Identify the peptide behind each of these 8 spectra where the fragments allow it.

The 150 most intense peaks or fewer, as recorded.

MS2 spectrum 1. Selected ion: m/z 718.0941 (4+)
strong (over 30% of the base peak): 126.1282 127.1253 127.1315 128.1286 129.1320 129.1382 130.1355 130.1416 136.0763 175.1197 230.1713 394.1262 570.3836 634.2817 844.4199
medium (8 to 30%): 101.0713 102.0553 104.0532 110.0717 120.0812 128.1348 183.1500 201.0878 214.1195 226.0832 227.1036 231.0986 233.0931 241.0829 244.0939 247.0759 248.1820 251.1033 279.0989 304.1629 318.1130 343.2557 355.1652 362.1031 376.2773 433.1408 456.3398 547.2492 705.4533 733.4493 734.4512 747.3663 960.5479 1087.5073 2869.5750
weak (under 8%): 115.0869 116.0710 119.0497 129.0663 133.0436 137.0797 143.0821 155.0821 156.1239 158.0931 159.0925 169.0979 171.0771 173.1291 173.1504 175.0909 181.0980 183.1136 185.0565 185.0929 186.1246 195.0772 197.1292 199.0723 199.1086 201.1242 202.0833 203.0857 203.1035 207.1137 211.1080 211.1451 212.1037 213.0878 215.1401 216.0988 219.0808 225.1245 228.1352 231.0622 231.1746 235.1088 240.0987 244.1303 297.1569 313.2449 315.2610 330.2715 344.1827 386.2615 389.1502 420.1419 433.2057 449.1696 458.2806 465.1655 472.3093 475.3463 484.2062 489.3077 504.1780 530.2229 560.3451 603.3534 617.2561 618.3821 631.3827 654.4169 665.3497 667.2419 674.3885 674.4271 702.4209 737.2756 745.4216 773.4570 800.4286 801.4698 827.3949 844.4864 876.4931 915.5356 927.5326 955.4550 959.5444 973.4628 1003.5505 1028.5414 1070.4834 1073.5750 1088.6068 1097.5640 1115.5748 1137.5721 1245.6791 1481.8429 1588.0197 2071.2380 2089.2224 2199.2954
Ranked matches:
  YDDMAAAMK[TMT6plex]NVTELNEPLSNEER - 0.90
Assigned peaks: 102.0553 -> Imm-E, 104.0532 -> Imm-M, 126.1282 -> reporter, 127.1253 -> reporter, 127.1315 -> reporter, 128.1286 -> reporter, 128.1348 -> reporter, 129.1320 -> reporter, 129.1382 -> reporter, 130.1355 -> reporter, 130.1416 -> reporter, 136.0763 -> Imm-Y, 137.0797 -> Imm-Y isotope, 158.0931 -> y1-NH3, 175.1197 -> y1, 214.1195 -> int AAA, 230.1713 -> intact tag, 231.1746 -> intact tag isotope, 251.1033 -> a2, 279.0989 -> b2, 304.1629 -> y2, 318.1130 -> int DMA, 344.1827 -> int TEL, 362.1031 -> int DDM, 389.1502 -> int DMAA, 394.1262 -> b3, 433.1408 -> int DDMA, 433.2057 -> y3, 530.2229 -> y4-NH3, 547.2492 -> y4, 560.3451 -> int AMK[TMT6plex], 603.3534 -> int MK[TMT6plex]N, 617.2561 -> y5-NH3, 631.3827 -> int AAMK[TMT6plex], 634.2817 -> y5, 667.2419 -> b6, 674.3885 -> int AMK[TMT6plex]N, 702.4209 -> int MK[TMT6plex]NV, 747.3663 -> y6, 827.3949 -> y7-NH3, 844.4199 -> y7, 955.4550 -> y8-H2O, 973.4628 -> y8, 1070.4834 -> y9-NH3, 1087.5073 -> y9

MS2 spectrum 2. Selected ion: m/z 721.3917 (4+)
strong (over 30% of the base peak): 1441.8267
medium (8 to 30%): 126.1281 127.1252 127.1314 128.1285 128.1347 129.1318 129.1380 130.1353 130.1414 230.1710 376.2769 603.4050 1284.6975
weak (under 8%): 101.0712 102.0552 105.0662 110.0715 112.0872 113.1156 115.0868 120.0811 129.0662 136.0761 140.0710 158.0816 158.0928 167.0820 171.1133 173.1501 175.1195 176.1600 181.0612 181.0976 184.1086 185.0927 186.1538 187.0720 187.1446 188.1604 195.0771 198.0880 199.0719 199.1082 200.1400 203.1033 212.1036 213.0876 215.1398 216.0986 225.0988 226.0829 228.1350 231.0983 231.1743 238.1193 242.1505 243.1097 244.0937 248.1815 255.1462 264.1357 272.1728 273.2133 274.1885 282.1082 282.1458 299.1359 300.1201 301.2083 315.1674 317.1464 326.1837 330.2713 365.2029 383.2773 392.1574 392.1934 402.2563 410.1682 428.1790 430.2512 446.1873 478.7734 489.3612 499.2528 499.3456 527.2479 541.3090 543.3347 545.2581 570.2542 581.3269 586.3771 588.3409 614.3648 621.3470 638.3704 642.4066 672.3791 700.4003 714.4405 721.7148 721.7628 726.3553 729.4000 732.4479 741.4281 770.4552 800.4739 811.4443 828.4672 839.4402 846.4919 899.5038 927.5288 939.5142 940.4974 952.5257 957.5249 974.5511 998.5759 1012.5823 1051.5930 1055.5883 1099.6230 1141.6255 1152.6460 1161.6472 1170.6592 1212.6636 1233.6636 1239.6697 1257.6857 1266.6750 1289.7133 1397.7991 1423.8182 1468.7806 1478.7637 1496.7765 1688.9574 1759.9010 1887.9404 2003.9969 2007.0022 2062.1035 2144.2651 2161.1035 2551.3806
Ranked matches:
  ETSQVILRPSSSPNPTTIQNENLK[TMT6plex] - 0.90
Assigned peaks: 101.0712 -> Imm-Q, 102.0552 -> a1, 112.0872 -> Imm-R-NH3, 126.1281 -> reporter, 127.1252 -> reporter, 127.1314 -> reporter, 128.1285 -> reporter, 128.1347 -> reporter, 129.1318 -> reporter, 129.1380 -> reporter, 130.1353 -> reporter, 130.1414 -> reporter, 203.1033 -> a2, 213.0876 -> b2-H2O, 230.1710 -> intact tag, 231.0983 -> b2, 231.1743 -> intact tag isotope, 299.1359 -> int SPN, 300.1201 -> b3-H2O, 315.1674 -> int SQV, 317.1464 -> int TSQ, 376.2769 -> y1, 383.2773 -> int ILR, 428.1790 -> b4-H2O, 446.1873 -> b4, 478.7734 -> y6-H2O 2+, 489.3612 -> y2, 527.2479 -> b5-H2O, 545.2581 -> b5, 570.2542 -> int PSSSPN, 586.3771 -> y3-NH3, 603.4050 -> y3, 714.4405 -> y4-H2O, 732.4479 -> y4, 846.4919 -> y5, 927.5288 -> b8, 957.5249 -> y6-NH3, 974.5511 -> y6, 1468.7806 -> a14, 1478.7637 -> b14-H2O, 1496.7765 -> b14

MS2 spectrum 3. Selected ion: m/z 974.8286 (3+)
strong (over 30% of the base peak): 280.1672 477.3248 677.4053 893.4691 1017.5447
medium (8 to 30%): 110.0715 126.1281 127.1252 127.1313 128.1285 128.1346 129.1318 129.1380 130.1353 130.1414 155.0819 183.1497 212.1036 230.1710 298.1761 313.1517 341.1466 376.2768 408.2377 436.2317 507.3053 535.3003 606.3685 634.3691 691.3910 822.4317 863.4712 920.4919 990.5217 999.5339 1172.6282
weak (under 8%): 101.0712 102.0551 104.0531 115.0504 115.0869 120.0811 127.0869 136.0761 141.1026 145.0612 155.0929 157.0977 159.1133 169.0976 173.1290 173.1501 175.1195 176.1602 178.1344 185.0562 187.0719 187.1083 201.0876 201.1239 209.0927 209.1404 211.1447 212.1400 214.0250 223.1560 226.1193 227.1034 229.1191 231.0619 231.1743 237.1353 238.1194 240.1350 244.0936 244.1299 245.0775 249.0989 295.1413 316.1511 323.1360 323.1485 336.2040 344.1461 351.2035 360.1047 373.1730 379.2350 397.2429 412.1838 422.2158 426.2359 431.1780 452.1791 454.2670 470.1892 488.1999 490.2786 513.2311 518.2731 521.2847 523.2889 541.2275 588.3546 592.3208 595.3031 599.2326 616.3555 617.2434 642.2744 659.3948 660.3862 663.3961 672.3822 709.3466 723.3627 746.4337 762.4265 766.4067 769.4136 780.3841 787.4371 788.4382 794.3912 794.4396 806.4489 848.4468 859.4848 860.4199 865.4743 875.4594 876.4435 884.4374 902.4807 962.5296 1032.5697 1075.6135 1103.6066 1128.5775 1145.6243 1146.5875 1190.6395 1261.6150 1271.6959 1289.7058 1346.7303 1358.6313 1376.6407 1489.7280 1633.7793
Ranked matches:
  LGQHVVGMAPLSVGSLDDEPGGEAETK[TMT6plex] - 0.99
Assigned peaks: 101.0712 -> Imm-Q, 102.0551 -> Imm-E, 104.0531 -> Imm-M, 110.0715 -> Imm-H, 115.0504 -> int GG, 126.1281 -> reporter, 127.0869 -> int PG-CO, 127.1252 -> reporter, 127.1313 -> reporter, 128.1285 -> reporter, 128.1346 -> reporter, 129.1318 -> reporter, 129.1380 -> reporter, 130.1353 -> reporter, 130.1414 -> reporter, 141.1026 -> int AP-CO, 145.0612 -> int GS, 155.0819 -> int PG, 157.0977 -> int VG, 159.1133 -> int SV-CO, 169.0976 -> int AP, 173.1290 -> int LS-CO, 183.1497 -> int PL-CO, 187.0719 -> int GE, 187.1083 -> int SV, 201.0876 -> int EA, 201.1239 -> int LS, 209.0927 -> int EP-H2O, 209.1404 -> int HV-CO, 211.1447 -> int PL, 212.1036 -> int PGG, 226.1193 -> int SVG-H2O, 227.1034 -> int EP, 229.1191 -> int LD, 230.1710 -> intact tag, 231.0619 -> int DD, 231.1743 -> intact tag isotope, 237.1353 -> int HV, 244.0936 -> int GGE, 244.1299 -> int SVG, 245.0775 -> int DE, 280.1672 -> int PLS-H2O, 298.1761 -> int PLS, 316.1511 -> int SLD, 323.1485 -> int GQH, 336.2040 -> int HVV, 341.1466 -> int EPGG, 344.1461 -> int LDD, 360.1047 -> int DDE, 373.1730 -> int GSLD, 376.2768 -> y1, 397.2429 -> int PLSV, 408.2377 -> a4, 412.1838 -> int PGGEA, 422.2158 -> int GQHV, 431.1780 -> int SLDD, 436.2317 -> b4, 454.2670 -> int PLSVG, 477.3248 -> y2, 507.3053 -> a5, 518.2731 -> b5-NH3, 535.3003 -> b5, 541.2275 -> int PGGEAE, 588.3546 -> y3-H2O, 606.3685 -> y3, 616.3555 -> b6-H2O, 634.3691 -> b6, 659.3948 -> y4-H2O, 663.3961 -> a7, 677.4053 -> y4, 691.3910 -> b7, 788.4382 -> y5-H2O, 794.4396 -> a8, 806.4489 -> y5, 822.4317 -> b8, 863.4712 -> y6, 865.4743 -> a9, 875.4594 -> b9-H2O, 876.4435 -> b9-NH3, 893.4691 -> b9, 902.4807 -> y7-H2O, 920.4919 -> y7, 962.5296 -> a10, 990.5217 -> b10, 999.5339 -> y8-H2O, 1017.5447 -> y8, 1075.6135 -> a11, 1103.6066 -> b11, 1128.5775 -> y9-H2O, 1146.5875 -> y9, 1172.6282 -> b12-H2O, 1190.6395 -> b12, 1261.6150 -> y10, 1271.6959 -> b13-H2O, 1289.7058 -> b13, 1346.7303 -> b14, 1358.6313 -> y11-H2O, 1376.6407 -> y11, 1489.7280 -> y12, 1633.7793 -> y14

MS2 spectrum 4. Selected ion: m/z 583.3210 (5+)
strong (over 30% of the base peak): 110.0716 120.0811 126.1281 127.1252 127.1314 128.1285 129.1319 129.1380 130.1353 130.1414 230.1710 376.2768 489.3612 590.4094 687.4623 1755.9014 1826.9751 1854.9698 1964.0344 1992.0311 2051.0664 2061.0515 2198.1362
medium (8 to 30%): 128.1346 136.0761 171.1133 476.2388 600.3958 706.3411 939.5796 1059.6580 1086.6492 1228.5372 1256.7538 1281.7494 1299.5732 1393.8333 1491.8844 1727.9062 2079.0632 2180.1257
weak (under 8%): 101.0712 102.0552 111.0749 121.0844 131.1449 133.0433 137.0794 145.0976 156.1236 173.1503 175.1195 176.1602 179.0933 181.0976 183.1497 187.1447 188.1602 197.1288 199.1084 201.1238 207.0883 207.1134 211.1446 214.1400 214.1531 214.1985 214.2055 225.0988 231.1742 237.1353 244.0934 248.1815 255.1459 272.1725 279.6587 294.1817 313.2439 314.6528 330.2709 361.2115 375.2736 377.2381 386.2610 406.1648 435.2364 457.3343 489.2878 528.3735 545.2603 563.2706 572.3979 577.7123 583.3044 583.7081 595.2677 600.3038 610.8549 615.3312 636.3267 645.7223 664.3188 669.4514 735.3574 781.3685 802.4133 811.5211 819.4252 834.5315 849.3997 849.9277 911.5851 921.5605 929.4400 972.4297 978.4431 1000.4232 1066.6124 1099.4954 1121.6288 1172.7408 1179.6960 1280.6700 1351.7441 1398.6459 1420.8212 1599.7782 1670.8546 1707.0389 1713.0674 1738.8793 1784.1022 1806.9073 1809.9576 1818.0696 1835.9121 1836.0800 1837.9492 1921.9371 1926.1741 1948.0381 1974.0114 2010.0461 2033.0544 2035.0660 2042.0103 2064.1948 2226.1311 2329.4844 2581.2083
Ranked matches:
  [TMT6plex]-MDSTANEVEAVK[TMT6plex]VHSFPTLK[TMT6plex] with a sodium ion in place of a proton (+21.982 Da); the site is not settled - 0.90
Assigned peaks: 102.0552 -> Imm-E, 110.0716 -> Imm-H, 111.0749 -> Imm-H isotope, 120.0811 -> Imm-F, 121.0844 -> Imm-F isotope, 126.1281 -> reporter, 127.1252 -> reporter, 127.1314 -> reporter, 128.1285 -> reporter, 128.1346 -> reporter, 129.1319 -> reporter, 129.1380 -> reporter, 130.1353 -> reporter, 130.1414 -> reporter, 131.1449 -> reporter, 171.1133 -> int AV, 181.0976 -> int PT-H2O, 199.1084 -> int PT, 207.0883 -> int HS-H2O, 225.0988 -> int HS, 230.1710 -> intact tag, 231.1742 -> intact tag isotope, 237.1353 -> int VH, 361.2115 -> b1, 376.2768 -> y1, 457.3343 -> int VK[TMT6plex], 476.2388 -> b2, 489.3612 -> y2, 528.3735 -> int AVK[TMT6plex], 545.2603 -> b3-H2O, 563.2706 -> b3, 572.3979 -> y3-H2O, 590.4094 -> y3, 636.3267 -> a4, 664.3188 -> b4, 669.4514 -> y4-H2O, 687.4623 -> y4, 735.3574 -> b5, 834.5315 -> y5, 849.3997 -> b6, 921.5605 -> y6, 972.4297 -> a7, 1000.4232 -> b7, 1099.4954 -> b8, 1228.5372 -> b9, 1299.5732 -> b10, 1398.6459 -> b11, 1727.9062 -> a12, 1738.8793 -> b12-NH3, 1755.9014 -> b12, 1826.9751 -> a13, 1837.9492 -> b13-NH3, 1854.9698 -> b13, 1964.0344 -> a14, 1974.0114 -> b14-H2O, 1992.0311 -> b14, 2051.0664 -> a15, 2061.0515 -> b15-H2O, 2064.1948 -> y14, 2079.0632 -> b15, 2198.1362 -> a16, 2226.1311 -> b16

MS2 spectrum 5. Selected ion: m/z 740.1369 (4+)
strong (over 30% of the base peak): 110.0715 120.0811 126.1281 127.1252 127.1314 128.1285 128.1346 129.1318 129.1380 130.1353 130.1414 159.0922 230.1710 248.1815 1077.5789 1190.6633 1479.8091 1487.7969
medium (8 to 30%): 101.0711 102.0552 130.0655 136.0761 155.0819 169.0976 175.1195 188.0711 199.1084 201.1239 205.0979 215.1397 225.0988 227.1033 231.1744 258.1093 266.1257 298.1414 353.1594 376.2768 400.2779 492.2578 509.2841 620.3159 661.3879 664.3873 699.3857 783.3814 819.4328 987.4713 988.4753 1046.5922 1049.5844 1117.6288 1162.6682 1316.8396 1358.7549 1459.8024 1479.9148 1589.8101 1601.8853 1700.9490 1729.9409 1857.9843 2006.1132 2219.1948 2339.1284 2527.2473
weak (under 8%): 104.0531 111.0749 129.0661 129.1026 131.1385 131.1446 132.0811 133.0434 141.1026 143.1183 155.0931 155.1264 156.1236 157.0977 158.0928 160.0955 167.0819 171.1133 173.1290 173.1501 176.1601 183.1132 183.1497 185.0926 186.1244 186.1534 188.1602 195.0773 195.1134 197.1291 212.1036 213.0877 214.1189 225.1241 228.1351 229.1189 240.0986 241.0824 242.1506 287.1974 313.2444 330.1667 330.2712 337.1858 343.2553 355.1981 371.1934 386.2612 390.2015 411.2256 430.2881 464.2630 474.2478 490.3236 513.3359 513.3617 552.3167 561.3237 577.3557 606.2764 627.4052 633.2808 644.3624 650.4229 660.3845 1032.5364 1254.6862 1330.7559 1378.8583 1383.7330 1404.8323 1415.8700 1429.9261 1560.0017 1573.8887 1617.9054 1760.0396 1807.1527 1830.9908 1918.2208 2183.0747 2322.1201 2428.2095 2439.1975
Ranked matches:
  [TMT6plex]-C[Carbamidomethyl]SENK[TMT6plex]LPAELQELPGLSHQYW - 0.90
Assigned peaks: 101.0711 -> Imm-Q, 102.0552 -> Imm-E, 110.0715 -> Imm-H, 111.0749 -> Imm-H isotope, 126.1281 -> reporter, 127.1252 -> reporter, 127.1314 -> reporter, 128.1285 -> reporter, 128.1346 -> reporter, 129.1318 -> reporter, 129.1380 -> reporter, 130.1353 -> reporter, 130.1414 -> reporter, 131.1385 -> reporter, 131.1446 -> reporter, 133.0434 -> Imm-C(cam), 136.0761 -> Imm-Y, 159.0922 -> Imm-W, 160.0955 -> Imm-W isotope, 205.0979 -> y1, 230.1710 -> intact tag, 231.1744 -> intact tag isotope, 298.1414 -> int PAE, 353.1594 -> int SHQ, 355.1981 -> int PGLS, 371.1934 -> int ELQ, 390.2015 -> b1, 411.2256 -> int LPAE, 492.2578 -> int PGLSH, 606.2764 -> b3, 620.3159 -> int PGLSHQ, 633.2808 -> y4, 644.3624 -> b7 2+, 987.4713 -> y8, 988.4753 -> y8 isotope, 1049.5844 -> a5, 1077.5789 -> b5, 1162.6682 -> a6, 1190.6633 -> b6, 1330.7559 -> a8, 1358.7549 -> b8, 1459.8024 -> a9, 1487.7969 -> b9, 1857.9843 -> b12

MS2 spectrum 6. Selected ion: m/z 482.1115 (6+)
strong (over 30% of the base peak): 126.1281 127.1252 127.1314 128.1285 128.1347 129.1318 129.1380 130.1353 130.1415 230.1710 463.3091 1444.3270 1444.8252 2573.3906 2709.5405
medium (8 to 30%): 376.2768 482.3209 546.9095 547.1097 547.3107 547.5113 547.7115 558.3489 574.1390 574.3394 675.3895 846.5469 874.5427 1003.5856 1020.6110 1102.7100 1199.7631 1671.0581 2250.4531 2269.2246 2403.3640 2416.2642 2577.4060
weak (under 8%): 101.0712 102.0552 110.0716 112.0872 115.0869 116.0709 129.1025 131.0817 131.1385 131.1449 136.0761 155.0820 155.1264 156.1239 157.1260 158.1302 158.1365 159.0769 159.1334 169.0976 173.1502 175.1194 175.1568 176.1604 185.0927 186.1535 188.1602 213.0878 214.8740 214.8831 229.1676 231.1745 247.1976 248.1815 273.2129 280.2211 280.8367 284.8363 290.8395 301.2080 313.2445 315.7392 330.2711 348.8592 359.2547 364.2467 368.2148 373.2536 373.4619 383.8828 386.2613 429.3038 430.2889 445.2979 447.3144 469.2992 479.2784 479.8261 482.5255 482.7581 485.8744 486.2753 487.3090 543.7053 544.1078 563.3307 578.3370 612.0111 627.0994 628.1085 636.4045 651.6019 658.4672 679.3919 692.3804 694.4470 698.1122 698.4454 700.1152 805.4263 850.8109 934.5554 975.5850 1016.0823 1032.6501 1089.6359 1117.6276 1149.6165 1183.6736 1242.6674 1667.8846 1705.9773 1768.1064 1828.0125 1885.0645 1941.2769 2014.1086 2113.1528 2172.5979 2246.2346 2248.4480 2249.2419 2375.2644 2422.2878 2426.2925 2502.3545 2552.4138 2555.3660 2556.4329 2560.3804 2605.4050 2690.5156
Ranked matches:
  [TMT6plex]-AK[TMT6plex]SEENTK[TMT6plex]EEK[TMT6plex]PDSK[TMT6plex] + a sodium ion in place of a proton (+21.982 Da) (site open) - 0.40
  something unlisted - 0.60
Assigned peaks: 102.0552 -> Imm-E, 126.1281 -> reporter, 127.1252 -> reporter, 127.1314 -> reporter, 128.1285 -> reporter, 128.1347 -> reporter, 129.1318 -> reporter, 129.1380 -> reporter, 130.1353 -> reporter, 130.1415 -> reporter, 131.1385 -> reporter, 131.1449 -> reporter, 230.1710 -> intact tag, 231.1745 -> intact tag isotope, 273.2129 -> a1, 301.2080 -> b1, 364.2467 -> b3-H2O 2+, 373.2536 -> b3 2+, 376.2768 -> y1, 445.2979 -> y2-H2O, 463.3091 -> y2, 479.2784 -> precursor-NH3 6+, 578.3370 -> y3, 658.4672 -> b2, 675.3895 -> y4, 846.5469 -> a4, 874.5427 -> b4, 975.5850 -> a5, 1003.5856 -> b5, 1032.6501 -> y5, 1089.6359 -> a6, 1117.6276 -> b6, 1183.6736 -> y6, 1444.3270 -> precursor 2+, 1444.8252 -> precursor 2+ isotope, 1885.0645 -> y10, 2014.1086 -> y11

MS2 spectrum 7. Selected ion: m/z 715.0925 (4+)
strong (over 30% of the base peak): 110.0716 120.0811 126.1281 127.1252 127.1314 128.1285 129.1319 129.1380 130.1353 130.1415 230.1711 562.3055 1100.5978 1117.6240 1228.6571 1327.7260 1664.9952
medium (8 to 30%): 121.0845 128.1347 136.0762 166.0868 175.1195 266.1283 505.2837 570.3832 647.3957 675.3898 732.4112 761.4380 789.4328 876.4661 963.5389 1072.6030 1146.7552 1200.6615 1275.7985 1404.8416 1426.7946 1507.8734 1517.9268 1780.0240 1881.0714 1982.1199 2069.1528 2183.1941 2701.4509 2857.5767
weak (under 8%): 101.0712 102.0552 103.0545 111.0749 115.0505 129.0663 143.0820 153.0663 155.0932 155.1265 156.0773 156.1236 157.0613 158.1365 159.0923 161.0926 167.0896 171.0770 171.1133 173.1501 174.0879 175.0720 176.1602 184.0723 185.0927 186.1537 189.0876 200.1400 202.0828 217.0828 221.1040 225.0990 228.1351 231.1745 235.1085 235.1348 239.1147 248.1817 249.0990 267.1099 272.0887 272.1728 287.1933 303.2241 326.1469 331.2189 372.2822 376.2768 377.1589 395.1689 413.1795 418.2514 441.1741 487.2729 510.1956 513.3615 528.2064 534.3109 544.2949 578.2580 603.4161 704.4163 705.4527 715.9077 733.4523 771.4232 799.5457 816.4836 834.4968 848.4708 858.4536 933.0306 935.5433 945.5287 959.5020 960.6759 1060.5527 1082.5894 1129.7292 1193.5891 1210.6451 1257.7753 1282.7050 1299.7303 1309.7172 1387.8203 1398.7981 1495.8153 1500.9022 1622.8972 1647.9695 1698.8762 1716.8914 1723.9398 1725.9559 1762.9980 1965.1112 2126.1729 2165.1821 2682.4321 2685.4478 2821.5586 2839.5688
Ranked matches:
  [TMT6plex]-GILGYTEHQVVSSDFNSDTHSSTF - 0.99
Assigned peaks: 101.0712 -> Imm-Q, 102.0552 -> Imm-E, 110.0716 -> Imm-H, 111.0749 -> Imm-H isotope, 120.0811 -> Imm-F, 121.0845 -> Imm-F isotope, 126.1281 -> reporter, 127.1252 -> reporter, 127.1314 -> reporter, 128.1285 -> reporter, 128.1347 -> reporter, 129.1319 -> reporter, 129.1380 -> reporter, 130.1353 -> reporter, 130.1415 -> reporter, 136.0762 -> Imm-Y, 166.0868 -> y1, 167.0896 -> y1 isotope, 230.1711 -> intact tag, 231.1745 -> intact tag isotope, 287.1933 -> b1, 326.1469 -> int THS, 372.2822 -> a2, 377.1589 -> int EHQ-H2O, 395.1689 -> int EHQ, 413.1795 -> int THSS, 441.1741 -> int SDTH, 513.3615 -> b3, 570.3832 -> b4, 578.2580 -> y5, 705.4527 -> a5, 733.4523 -> b5, 816.4836 -> b6-H2O, 834.4968 -> b6, 858.4536 -> b14 2+, 935.5433 -> a7, 945.5287 -> b7-H2O, 963.5389 -> b7, 1072.6030 -> a8, 1082.5894 -> b8-H2O, 1100.5978 -> b8, 1200.6615 -> a9, 1210.6451 -> b9-H2O, 1228.6571 -> b9, 1299.7303 -> a10, 1309.7172 -> b10-H2O, 1327.7260 -> b10, 1398.7981 -> a11, 1426.7946 -> b11, 1495.8153 -> b12-H2O

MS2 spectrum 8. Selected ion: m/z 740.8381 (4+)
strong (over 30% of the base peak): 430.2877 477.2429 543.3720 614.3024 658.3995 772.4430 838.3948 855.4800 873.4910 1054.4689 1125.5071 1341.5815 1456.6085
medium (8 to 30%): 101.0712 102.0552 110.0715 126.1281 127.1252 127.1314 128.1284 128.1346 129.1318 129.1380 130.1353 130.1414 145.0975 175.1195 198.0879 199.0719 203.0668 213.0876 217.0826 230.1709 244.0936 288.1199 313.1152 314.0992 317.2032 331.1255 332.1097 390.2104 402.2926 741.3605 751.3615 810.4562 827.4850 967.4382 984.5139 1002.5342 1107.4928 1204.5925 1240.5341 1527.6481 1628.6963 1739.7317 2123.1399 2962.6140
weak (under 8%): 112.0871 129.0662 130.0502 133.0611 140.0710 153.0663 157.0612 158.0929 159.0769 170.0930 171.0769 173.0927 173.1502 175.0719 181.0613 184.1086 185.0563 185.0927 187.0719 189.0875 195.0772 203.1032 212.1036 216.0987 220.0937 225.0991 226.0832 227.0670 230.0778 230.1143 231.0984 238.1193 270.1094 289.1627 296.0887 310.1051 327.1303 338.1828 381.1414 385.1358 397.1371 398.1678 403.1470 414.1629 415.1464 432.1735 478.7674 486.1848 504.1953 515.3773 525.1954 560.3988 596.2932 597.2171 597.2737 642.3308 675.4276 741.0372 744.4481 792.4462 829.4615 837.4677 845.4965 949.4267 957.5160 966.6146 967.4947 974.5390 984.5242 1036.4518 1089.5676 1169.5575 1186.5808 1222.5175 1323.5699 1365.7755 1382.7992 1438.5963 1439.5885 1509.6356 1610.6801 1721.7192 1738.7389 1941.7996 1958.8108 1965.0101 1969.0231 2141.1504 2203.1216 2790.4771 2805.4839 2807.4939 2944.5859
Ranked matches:
  [TMT6plex]-SLLDNTESDQTADTDASESHHSTNR - 0.99
Assigned peaks: 101.0712 -> Imm-Q, 102.0552 -> Imm-E, 110.0715 -> Imm-H, 112.0871 -> Imm-R-NH3, 126.1281 -> reporter, 127.1252 -> reporter, 127.1314 -> reporter, 128.1284 -> reporter, 128.1346 -> reporter, 129.1318 -> reporter, 129.1380 -> reporter, 130.1353 -> reporter, 130.1414 -> reporter, 145.0975 -> int TA-CO, 158.0929 -> y1-NH3, 159.0769 -> int AS, 171.0769 -> int ST-H2O, 173.0927 -> int TA, 175.0719 -> int SD-CO, 175.1195 -> y1, 185.0563 -> int SD-H2O, 187.0719 -> int AD, 189.0875 -> int ST, 198.0879 -> int NT-H2O, 199.0719 -> int ES-H2O, 203.0668 -> int SD, 203.1032 -> int TE-CO, 212.1036 -> int QT-H2O, 213.0876 -> int TE-H2O, 216.0987 -> int NT, 217.0826 -> int ES, 225.0991 -> int SH, 230.0778 -> int DN, 230.1143 -> int QT, 230.1709 -> intact tag, 231.0984 -> int TE, 244.0936 -> int DQ, 270.1094 -> int TAD-H2O, 288.1199 -> int TAD, 289.1627 -> y2, 313.1152 -> int DNT-H2O, 314.0992 -> int ESD-H2O, 317.2032 -> b1, 331.1255 -> int DNT, 332.1097 -> int ESD, 390.2104 -> y3, 402.2926 -> a2, 403.1470 -> int ADTD, 430.2877 -> b2, 432.1735 -> int NTES, 477.2429 -> y4, 515.3773 -> a3, 543.3720 -> b3, 596.2932 -> y5-H2O, 597.2737 -> y5-NH3, 614.3024 -> y5, 658.3995 -> b4, 744.4481 -> a5, 751.3615 -> y6, 772.4430 -> b5, 838.3948 -> y7, 845.4965 -> a6, 855.4800 -> b6-H2O, 873.4910 -> b6, 949.4267 -> y8-H2O, 967.4382 -> y8, 974.5390 -> a7, 984.5139 -> b7-H2O, 1002.5342 -> b7, 1036.4518 -> y9-H2O, 1054.4689 -> y9, 1089.5676 -> b8, 1107.4928 -> y10-H2O, 1125.5071 -> y10, 1186.5808 -> b9-H2O, 1204.5925 -> b9, 1222.5175 -> y11-H2O, 1240.5341 -> y11, 1323.5699 -> y12-H2O, 1341.5815 -> y12, 1438.5963 -> y13-H2O, 1439.5885 -> y13-H2O isotope, 1456.6085 -> y13, 1509.6356 -> y14-H2O, 1527.6481 -> y14, 1610.6801 -> y15-H2O, 1628.6963 -> y15, 1738.7389 -> y16-H2O, 1739.7317 -> y16-NH3, 1941.7996 -> y18-NH3, 1958.8108 -> y18

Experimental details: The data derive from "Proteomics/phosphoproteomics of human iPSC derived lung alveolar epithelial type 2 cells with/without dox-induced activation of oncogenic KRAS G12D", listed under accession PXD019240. Sample source (organism): Homo sapiens. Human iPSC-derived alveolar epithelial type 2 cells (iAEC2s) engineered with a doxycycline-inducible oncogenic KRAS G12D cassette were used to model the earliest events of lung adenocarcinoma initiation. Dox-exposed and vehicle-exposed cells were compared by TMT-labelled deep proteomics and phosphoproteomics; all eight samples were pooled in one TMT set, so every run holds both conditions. The digest was prepared with trypsin. Analysis was carried out on Q Exactive HF-X. Charge deconvolution was applied to those fragments whose charge was readable.